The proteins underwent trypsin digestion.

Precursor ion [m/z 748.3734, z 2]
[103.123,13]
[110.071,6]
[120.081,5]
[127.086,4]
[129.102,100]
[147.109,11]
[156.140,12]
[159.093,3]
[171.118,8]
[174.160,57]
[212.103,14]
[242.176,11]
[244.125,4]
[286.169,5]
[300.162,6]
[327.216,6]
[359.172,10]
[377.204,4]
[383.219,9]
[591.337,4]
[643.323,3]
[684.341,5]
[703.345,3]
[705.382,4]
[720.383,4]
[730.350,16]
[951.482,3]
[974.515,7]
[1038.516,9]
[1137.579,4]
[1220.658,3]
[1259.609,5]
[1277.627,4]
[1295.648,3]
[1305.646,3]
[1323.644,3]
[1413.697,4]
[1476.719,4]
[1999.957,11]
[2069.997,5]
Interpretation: PNFVSNM(ox)VTITEK (probable, 90%)
Molecular formula: C65H106N16O22S | Monoisotopic mass: 1494.7388 Da | Mass error: -4.4 ppm | Matched intensity: 41% | Cleavages seen: 6 of 12 | Observed mass: 1494.732 Da
Labelled peaks:
129.102	y1-H2O
212.103	b2
359.172	b3
1038.516	y9
974.515	y9-CH4SO
120.081	F immonium
591.337	y5
1137.579	y10
377.204	y3
1220.658	y11-CH4SO
951.482	y8